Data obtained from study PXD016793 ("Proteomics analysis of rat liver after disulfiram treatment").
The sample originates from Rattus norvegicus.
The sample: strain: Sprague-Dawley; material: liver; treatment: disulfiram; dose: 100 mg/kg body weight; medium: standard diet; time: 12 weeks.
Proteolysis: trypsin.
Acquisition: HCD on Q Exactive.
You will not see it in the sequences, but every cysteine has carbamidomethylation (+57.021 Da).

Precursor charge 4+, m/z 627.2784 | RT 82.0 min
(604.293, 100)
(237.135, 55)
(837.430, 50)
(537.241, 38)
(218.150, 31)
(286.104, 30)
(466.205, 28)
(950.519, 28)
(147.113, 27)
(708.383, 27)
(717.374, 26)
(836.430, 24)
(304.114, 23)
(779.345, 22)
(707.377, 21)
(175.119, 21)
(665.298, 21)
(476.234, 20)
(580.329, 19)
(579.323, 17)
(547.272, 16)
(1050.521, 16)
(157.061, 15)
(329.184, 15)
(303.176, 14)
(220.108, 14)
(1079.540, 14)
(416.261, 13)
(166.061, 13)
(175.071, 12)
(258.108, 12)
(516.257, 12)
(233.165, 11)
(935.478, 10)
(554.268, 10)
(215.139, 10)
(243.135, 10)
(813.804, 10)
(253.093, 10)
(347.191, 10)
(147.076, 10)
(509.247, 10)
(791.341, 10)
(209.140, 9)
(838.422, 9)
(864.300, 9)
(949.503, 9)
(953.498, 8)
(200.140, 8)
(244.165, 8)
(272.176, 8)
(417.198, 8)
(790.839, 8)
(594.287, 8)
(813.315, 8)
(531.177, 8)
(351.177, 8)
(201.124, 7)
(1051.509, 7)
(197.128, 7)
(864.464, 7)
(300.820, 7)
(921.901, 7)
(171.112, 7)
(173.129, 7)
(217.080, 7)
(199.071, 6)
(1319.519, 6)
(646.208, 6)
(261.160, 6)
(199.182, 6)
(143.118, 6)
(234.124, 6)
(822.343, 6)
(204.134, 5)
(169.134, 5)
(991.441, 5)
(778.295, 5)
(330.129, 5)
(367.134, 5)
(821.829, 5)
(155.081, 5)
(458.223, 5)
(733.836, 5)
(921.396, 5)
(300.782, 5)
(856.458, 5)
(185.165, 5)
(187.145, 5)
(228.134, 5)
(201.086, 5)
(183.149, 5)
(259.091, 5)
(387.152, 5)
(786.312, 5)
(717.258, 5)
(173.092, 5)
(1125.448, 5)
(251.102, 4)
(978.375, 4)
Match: VHNDAQNFDYDHDAFLGAEEAK, 0.99
Protein match: Calumenin (Calu, O35783)
Location: 38-59
Residues whose order the peaks leave open: V1-H2, D9-D11
Matched peaks:
147.11	y1
218.15	y2
347.19	y3
476.23	y4
547.27	y5
604.29	y6
717.37	y7
935.48	y9
1050.52	y10
594.29	y11^2
790.84	y14^2
921.40	y16^2
237.14	b2
351.18	b3
466.21	b4
537.24	b5
665.30	b6
779.35	b7
1319.52	b11
786.31	b13^2
821.83	b14^2
200.14	y2-H2O
201.12	y2-NH3
329.18	y3-H2O
458.22	y4-H2O
813.32	b14-NH3^2
209.14	a2
509.25	a5
143.12	int. LG-CO
171.11	int. LG
173.09	int. AE-CO
201.09	int. AE
233.17	int. FL-CO
253.09	int. DH
258.11	int. GAE
259.09	int. EE
261.16	int. FL
330.13	int. AEE
367.13	int. HND
387.15	int. GAEE
791.34	y14^2+i
921.90	y16^2+i
Further peaks fit a co-eluting peptide: SSELEQYLQR (2+), giving b2 175.07, y1 175.12, y2 303.18, b3 304.11, y3 416.26, b4 417.20, y4 579.32, y6 836.43, y7 949.50